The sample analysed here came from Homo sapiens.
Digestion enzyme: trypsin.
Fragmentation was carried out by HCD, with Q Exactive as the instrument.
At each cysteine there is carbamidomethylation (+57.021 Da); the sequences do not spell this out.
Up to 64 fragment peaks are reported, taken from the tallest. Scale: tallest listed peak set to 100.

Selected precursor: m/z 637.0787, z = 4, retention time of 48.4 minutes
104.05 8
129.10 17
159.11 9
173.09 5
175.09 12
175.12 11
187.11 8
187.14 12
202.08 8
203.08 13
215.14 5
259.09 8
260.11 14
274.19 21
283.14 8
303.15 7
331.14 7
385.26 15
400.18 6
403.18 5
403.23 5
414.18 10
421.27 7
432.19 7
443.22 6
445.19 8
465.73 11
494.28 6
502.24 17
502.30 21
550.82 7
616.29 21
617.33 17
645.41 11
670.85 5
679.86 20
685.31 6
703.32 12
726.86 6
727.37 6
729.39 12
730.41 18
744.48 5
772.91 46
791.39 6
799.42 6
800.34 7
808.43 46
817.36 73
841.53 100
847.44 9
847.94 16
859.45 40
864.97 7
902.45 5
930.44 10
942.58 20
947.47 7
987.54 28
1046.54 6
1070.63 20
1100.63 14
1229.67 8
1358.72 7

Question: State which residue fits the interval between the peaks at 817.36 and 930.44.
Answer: It works out to 113.08, which fits leucine or isoleucine (L/I) (residue mass 113.08).

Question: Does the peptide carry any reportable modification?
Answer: No.

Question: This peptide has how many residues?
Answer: Peptide length = 22 residues.

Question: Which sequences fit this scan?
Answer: DRMVNSNLASVEELKEIDVEVR (almost certain)

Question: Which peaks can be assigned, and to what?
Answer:
104.05,immonium M
159.11,internal SV-CO
175.12,y1
187.11,internal SV
202.08,internal NS
259.09,internal EE
274.19,y2
400.18,b7-H2O++
403.18,b3
403.23,y3
432.19,internal MVNS
443.22,internal DVEV
445.19,internal SVEE
465.73,b8++
494.28,y8++
502.24,b4
502.30,y4
550.82,y9++
616.29,b5
617.33,y5
670.85,y11-H2O++
679.86,y11++
685.31,b6-H2O
703.32,b6
729.39,y12++
730.41,y6
772.91,y13++
799.42,y14-H2O++
800.34,b7-NH3
808.43,y14++
817.36,b7
859.45,y7
864.97,y15++
902.45,a8
930.44,b8
987.54,y8
1100.63,y9
1229.67,y10
1358.72,y11

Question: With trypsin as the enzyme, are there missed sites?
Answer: 2: after R2 and K15.

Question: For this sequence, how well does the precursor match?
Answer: The error is +0.1 ppm, given a calculated m/z of 637.0786.